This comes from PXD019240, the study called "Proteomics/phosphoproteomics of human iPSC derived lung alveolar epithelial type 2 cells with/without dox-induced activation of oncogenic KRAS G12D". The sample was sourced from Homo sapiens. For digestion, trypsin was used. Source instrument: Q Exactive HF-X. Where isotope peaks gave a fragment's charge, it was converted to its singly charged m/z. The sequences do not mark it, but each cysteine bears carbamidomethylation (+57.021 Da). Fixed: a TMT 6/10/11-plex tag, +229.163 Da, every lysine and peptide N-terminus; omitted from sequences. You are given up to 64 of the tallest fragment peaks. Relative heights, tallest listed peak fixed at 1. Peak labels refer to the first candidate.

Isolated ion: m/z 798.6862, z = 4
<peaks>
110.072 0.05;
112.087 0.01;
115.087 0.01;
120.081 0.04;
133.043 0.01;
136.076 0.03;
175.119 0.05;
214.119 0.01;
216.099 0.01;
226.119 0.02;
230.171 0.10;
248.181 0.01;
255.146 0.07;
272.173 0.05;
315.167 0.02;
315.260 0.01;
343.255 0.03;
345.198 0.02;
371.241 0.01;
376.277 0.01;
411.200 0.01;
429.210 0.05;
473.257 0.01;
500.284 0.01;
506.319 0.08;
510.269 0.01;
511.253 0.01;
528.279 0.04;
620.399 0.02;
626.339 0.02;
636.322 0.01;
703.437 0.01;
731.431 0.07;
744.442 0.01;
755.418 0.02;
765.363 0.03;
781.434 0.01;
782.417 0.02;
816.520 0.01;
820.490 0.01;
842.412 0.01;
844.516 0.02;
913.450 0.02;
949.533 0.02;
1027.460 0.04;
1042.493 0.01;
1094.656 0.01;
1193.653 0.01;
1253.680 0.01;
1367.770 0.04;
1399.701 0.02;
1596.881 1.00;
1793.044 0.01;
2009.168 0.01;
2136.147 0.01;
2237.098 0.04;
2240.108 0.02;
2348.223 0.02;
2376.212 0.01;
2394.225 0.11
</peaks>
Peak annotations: [(175.119, "y1"), (626.339, "y5"), (842.412, "y7"), (913.450, "y8"), (1042.493, "y9"), (1399.701, "y12"), (2136.147, "y16"), (2348.223, "y18"), (343.255, "b1"), (506.319, "b2"), (731.431, "b4"), (844.516, "b5"), (1193.653, "b8"), (1793.044, "b11"), (315.260, "a1"), (703.437, "a4"), (816.520, "a5"), (820.490, "int. PDHLK"), (949.533, "int. PDHLKE"), (110.072, "Imm-H"), (112.087, "Imm-R-NH3"), (120.081, "Imm-F"), (136.076, "Imm-Y"), (230.171, "intact tag")]
Matches: {"IYPQIPDHLKEPFLEATDNSHLR": "near certain"}
Chemical formula: C140[13C]8H229N35[15N]2O41; Calculated mass: 3190.7181 Da; Error: -0.7 ppm; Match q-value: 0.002; From protein: Squalene monooxygenase (SQLE, Q14534); Residues: 364-386; Order taken from the database: P3-Q4, P6-D7, L9-E11, P12-L14, T17-D18, N19-L22